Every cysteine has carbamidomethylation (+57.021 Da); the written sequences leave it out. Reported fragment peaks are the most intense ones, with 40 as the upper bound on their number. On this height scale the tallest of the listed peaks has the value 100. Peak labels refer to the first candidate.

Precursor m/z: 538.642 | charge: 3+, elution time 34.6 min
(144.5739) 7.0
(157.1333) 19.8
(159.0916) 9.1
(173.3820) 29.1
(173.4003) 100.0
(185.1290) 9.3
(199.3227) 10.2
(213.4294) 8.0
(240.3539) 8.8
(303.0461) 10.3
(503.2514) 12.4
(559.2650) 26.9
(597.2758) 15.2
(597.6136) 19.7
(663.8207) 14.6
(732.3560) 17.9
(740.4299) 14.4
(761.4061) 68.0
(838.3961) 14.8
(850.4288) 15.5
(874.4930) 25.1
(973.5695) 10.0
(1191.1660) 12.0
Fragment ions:
- a2, 157.1333
- b2, 185.1290
- b8, 740.4299
- y7, 761.4061
- y8, 874.4930
- y9, 973.5695
Putative IDs:
- AILTGGQVISEEVGLK | highly likely
Mods: none | Elemental formula: C71H124N18O24 | Calculated mass: 1612.9036 Da | Explained intensity: 31% | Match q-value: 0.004 | Specificity: one end was not made by the enzyme

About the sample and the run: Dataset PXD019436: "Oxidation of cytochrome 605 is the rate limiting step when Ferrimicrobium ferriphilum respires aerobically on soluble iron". Species sampled: Ferrimicrobium acidiphilum DSM 19497. Digested with trypsin. The peptide ions were fragmented by HCD; the mass spectrometer was Orbitrap Fusion.